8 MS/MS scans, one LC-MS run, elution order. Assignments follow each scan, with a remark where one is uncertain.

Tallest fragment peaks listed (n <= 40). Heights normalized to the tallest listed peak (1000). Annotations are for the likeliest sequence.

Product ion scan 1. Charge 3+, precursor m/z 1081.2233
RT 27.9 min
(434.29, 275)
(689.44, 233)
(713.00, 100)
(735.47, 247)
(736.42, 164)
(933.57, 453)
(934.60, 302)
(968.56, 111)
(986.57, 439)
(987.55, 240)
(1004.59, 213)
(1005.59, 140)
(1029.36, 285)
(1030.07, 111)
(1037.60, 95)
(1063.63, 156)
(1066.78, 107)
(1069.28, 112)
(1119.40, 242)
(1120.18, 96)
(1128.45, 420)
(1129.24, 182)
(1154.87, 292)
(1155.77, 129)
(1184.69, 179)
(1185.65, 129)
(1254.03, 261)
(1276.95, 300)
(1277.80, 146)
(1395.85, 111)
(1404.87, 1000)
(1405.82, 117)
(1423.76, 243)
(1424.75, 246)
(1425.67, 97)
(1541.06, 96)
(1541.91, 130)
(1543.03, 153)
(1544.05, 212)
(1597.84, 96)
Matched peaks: y(29)++ (1404.87) | y(9) (933.57) | b(7) (986.57) | y(23)++ (1128.45) | y(9) 13C (934.60) | y(26)++ (1276.95) | y(21)++ (1029.36) | b(1) (434.29) | b(23)++ (1254.03) | y(7) (735.47) | y(15) 13C (1424.75) | y(15) (1423.76) | b(4) (689.44) | y(10) (1004.59) | b(9) (1184.69) | y(10) 13C (1005.59) | b(9) 13C (1185.65) | y(29)-H2O++ (1395.85) | b(7)-H2O (968.56) | y(17) (1597.84)
Proposed peptide: (tmtpro)-EPSAPSIPTPAYQ(deam)SSPAGGHAPTPPTPAPR 60%; alternatively (tmtpro)-EPSAPSIPTPAYQSSPAGGHAPTPPTPAPR via the M+1 peak 15%
The extra dalton could be deamidation or an isotope peak.
Precursor neutral mass: 3240.648 Da

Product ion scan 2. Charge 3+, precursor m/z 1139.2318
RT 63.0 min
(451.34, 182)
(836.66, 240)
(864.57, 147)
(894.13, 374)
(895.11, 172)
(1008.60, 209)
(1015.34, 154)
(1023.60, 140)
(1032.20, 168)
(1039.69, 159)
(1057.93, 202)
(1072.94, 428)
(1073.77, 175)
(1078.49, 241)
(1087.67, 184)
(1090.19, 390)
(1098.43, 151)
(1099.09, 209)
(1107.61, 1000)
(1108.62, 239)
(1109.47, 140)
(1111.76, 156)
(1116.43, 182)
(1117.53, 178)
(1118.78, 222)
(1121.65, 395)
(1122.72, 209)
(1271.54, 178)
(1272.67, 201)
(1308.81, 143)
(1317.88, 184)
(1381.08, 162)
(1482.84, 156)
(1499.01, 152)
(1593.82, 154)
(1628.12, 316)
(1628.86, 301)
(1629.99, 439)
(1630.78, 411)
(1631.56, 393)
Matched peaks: b(13)++ (1072.94) | b(10)++ (894.13) | y(11) (1628.86) | b(9)++ (836.66) | b(17)++ (1317.88) | y(1) (451.34) | y(8) (1271.54) | b(19)-H2O++ or b(19)-NH3++ (1381.08) | y(6) (1039.69) | b(20)++ (1482.84) | b(12)++ (1015.34) | b(17)-H2O++ (1308.81)
Proposed peptide: (tmtpro)-DIANYNK(tmtpro)EDDIEDTMEESGWK(tmtpro) via the M+1 peak 70%
Precursor neutral mass: 3414.674 Da (M+1 peak)

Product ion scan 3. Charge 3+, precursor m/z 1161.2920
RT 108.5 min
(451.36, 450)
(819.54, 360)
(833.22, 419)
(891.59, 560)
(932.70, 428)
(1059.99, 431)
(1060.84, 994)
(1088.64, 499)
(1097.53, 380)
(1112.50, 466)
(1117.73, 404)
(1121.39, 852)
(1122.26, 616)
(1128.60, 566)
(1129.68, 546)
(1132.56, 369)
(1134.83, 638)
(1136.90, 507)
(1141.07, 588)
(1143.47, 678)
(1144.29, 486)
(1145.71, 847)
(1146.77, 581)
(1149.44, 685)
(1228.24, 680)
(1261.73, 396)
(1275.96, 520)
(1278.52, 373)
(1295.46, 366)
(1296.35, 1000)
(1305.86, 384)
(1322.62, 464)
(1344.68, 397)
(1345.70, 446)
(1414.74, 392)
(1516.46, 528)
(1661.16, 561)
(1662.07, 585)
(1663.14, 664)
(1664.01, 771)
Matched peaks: y(1) (451.36) | y(13)++ (1059.99) | b(6) (932.70) | b(9) (1261.73) | b(18)++ (1305.86) | b(5) (819.54)
Proposed peptide: (tmtpro)-SEVQAIIESTPELDMDK(tmtpro)DLSGYK(tmtpro) via the M+1 peak 70%
Precursor neutral mass: 3480.854 Da (M+1 peak)

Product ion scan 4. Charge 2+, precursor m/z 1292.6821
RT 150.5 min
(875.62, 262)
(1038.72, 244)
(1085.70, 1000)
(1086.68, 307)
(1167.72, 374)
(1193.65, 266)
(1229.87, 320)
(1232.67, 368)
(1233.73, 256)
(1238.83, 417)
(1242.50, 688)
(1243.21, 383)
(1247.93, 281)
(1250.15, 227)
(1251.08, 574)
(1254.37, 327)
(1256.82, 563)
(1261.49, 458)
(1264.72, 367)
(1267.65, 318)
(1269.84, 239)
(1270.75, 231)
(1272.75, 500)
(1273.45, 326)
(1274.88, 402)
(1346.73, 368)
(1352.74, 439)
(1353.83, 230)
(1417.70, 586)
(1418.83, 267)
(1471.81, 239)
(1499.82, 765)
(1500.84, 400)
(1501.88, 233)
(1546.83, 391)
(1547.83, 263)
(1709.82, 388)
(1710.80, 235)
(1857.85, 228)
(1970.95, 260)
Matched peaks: y(10) (1085.70) | b(10) (1499.82) | y(13) (1417.70) | b(9) (1352.74) | b(8) (1238.83) | b(10) 13C (1500.84) | y(14) (1546.83) | y(15) (1709.82) | b(7) (1167.72) | y(11) (1232.67) | y(12) (1346.73) | y(10) 13C (1086.68) | y(13) 13C (1418.83) | y(14) 13C (1547.83) | b(5) (875.62) | y(17) (1970.95) | y(11) 13C (1233.73) | b(6) (1038.72) | a(10) (1471.81) | y(15) 13C (1710.80) | b(9) 13C (1353.83)
Proposed peptide: (tmtpro)-PVLNFYEANFPANVMDVIAR 90%
Mass error: +0.6 ppm; Intensity explained: 54%; Protein match: Probable ATP-dependent RNA helicase DDX5 (DDX5, P17844); Precursor neutral mass: 2583.350 Da; Stretches of unproven order: P1-L3, N4-F5, P11-R20

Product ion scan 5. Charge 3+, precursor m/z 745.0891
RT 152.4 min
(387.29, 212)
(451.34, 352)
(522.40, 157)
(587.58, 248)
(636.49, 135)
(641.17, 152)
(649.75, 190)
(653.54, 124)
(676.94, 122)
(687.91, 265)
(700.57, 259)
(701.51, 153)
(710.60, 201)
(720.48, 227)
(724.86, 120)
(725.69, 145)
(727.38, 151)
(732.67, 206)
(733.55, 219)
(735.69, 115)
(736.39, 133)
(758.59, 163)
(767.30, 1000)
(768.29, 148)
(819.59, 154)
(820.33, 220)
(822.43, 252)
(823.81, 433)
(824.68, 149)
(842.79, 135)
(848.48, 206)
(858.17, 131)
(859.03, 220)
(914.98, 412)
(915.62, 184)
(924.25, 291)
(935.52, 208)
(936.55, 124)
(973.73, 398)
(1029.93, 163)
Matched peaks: b(10)++ (767.30) | b(11)++ (823.81) | b(13)-H2O++ (914.98) | b(14)++ (973.73) | b(13)++ (924.25) | y(6) (700.57) | b(4) (822.43) | y(3) (387.29) | b(5) (935.52) | b(10)-H2O++ (758.59) | y(6) 13C (701.51) | b(3) (636.49) | b(5) 13C (936.55)
Proposed peptide: (tmtpro)-MAEWIQQN(deam)NILSIVLR 30%; alternatively (tmtpro)-MAEWIQQNN(deam)ILSIVLR 20%; alternatively (tmtpro)-MAEWIQQNNILSIVLR via the M+1 peak 20%; alternatively (tmtpro)-MAEWIQQ(deam)NNILSIVLR 10%
The extra dalton could be deamidation or an isotope peak.
Precursor neutral mass: 2232.245 Da

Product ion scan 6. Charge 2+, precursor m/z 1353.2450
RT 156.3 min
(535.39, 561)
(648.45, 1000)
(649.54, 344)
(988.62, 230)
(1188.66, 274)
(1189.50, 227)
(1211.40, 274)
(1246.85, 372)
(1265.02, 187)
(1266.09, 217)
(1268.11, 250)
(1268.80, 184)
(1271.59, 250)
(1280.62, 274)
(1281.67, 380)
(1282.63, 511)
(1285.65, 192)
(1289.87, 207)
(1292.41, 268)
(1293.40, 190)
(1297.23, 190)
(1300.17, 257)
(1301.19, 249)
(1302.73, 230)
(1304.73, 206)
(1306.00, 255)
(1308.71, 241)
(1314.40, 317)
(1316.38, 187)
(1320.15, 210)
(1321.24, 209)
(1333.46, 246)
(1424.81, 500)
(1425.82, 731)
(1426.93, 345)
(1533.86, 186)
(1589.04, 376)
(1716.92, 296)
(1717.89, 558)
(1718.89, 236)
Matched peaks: b(3) (648.45) | b(2) (535.39) | y(13) (1424.81) | b(3) 13C (649.54) | y(15) (1716.92) | b(8) (1280.62) | b(6) (988.62)
Proposed peptide: (tmtpro)-VMIPQDEYPEINFVGLLIGPR via the M+1 peak 55%
Precursor neutral mass: 2704.475 Da (M+1 peak)

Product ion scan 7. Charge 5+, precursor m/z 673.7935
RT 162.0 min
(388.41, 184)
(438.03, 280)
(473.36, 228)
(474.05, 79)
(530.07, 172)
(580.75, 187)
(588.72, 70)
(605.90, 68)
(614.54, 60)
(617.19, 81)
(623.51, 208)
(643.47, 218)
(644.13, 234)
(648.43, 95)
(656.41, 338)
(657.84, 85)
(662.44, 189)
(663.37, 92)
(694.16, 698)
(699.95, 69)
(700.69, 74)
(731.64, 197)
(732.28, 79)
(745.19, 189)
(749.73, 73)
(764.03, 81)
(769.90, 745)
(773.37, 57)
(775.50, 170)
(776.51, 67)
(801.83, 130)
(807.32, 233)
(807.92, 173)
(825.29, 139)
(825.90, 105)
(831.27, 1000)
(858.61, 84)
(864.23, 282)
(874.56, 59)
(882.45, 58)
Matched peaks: y(20)+++ (831.27) | y(18)+++ (769.90) | y(16)+++ (694.16) | y(15)+++ (656.41) | y(21)+++ (864.23) | y(19)+++ (807.32) | y(9)++ or y(14)+++ (623.51) | y(17)+++ (731.64) | b(4) (662.44) | y(11)++ (745.19) | b(5) (775.50) | b(4) 13C (663.37) | b(5) 13C (776.51) | b(6) (874.56)
Proposed peptide: (tmtpro)-GADNLVAINLIVQHIQDILNGGPSK(tmtpro)R via the M+1 peak 75%; alternatively (tmtpro)-GADNLVAINLIVQHIQDILN(deam)GGPSK(tmtpro)R 5%
The extra dalton could be deamidation or an isotope peak.
Protein match: Uridine-cytidine kinase 2 (UCK2, Q9BZX2); Precursor neutral mass: 3363.931 Da (M+1 peak)

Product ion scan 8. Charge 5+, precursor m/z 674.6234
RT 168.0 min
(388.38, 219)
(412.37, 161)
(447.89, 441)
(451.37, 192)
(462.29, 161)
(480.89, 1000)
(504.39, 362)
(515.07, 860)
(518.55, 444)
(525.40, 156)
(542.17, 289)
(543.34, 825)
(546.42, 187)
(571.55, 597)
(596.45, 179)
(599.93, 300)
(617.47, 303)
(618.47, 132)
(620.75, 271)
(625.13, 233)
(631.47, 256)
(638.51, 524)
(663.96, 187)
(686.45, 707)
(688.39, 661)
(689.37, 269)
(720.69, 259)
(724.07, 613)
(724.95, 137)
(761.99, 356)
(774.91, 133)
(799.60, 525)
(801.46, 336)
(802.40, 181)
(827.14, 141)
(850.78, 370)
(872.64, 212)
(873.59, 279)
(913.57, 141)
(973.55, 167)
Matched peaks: b(11)+++ (686.45) | y(6) (688.39) | b(12)+++ (724.07) | b(14)+++ (799.60) | y(7) (801.46) | y(6) 13C (689.37) | b(8)++ (720.69) | y(5) (631.47) | y(8) (872.64) | y(7) 13C (802.40) | b(3) (596.45) | y(9) (973.55) | b(18)+++ (913.57)
Proposed peptide: (tmtpro)-GAYLNALK(tmtpro)IAK(tmtpro)LLLTAIGYGHVR via the M+1 peak 90%
Intensity explained: 33%; Precursor neutral mass: 3368.081 Da (M+1 peak); Stretches of unproven order: G1-Y3, L4-K8, I9-K11, Y19-R23

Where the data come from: The sample under study is from Homo sapiens. HEK293T cells were subjected to Torin1 treatment or withdrawal of single amino acids, and newly synthesized proteins were labelled with azidohomoalanine, enriched on streptavidin and quantified by TMTpro 16plex. Sample details: strain: HEK293T; material: cultured cells; extract: AHA-labelled newly synthesized proteins, streptavidin enrichment. The protease used was trypsin. Fragment spectra were generated by CID and measured on Orbitrap Fusion Lumos. Fragment m/z values are accurate only to about 0.5.